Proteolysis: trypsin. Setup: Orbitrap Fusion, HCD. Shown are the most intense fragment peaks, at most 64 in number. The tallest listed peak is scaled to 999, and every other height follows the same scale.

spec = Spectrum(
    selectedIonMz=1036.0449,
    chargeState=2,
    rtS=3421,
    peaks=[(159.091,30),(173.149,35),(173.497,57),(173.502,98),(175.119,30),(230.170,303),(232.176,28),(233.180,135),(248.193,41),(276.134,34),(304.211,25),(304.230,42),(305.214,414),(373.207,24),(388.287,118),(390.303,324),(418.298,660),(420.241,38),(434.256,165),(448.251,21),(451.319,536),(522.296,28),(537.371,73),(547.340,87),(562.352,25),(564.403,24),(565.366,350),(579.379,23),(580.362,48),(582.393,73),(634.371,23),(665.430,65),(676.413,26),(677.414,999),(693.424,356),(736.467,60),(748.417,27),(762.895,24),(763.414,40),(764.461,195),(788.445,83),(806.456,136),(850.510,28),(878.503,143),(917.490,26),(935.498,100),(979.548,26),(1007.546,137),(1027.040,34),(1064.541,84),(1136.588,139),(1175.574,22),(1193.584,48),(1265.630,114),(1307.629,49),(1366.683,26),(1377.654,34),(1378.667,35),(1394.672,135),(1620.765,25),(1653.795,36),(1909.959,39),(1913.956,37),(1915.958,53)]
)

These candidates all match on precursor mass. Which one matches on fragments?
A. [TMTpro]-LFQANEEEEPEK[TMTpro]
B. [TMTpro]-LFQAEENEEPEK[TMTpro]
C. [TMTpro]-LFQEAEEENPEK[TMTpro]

A, which is [TMTpro]-LFQANEEEEPEK[TMTpro]. Matched b and y fragment ions: 20 for A, 16 for B and 10 for C.

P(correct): 99%
Peak assignments: 677.414 -> y3, 418.298 -> b1, 451.319 -> y1, 305.214 -> tag ion, 693.424 -> b3, 565.366 -> b2, 390.303 -> a1, 764.461 -> b4, 878.503 -> b5, 1136.588 -> b7, 1007.546 -> b6, 806.456 -> y4, 1394.672 -> b9, 1265.630 -> b8, 935.498 -> y5, 1064.541 -> y6, 788.445 -> y4-H2O, 537.371 -> a2, 665.430 -> a3, 736.467 -> a4, 1307.629 -> y8, 1193.584 -> y7, 580.362 -> y2, 1653.795 -> y11, 1378.667 -> y9, 1027.040 -> precursor-H2O 2+, 1377.654 -> b9-NH3, 276.134 -> int(FQ), 850.510 -> a5, 917.490 -> y5-H2O, 979.548 -> a6, 1366.683 -> a9, 1620.765 -> b11, 562.352 -> y2-H2O, 1175.574 -> y7-H2O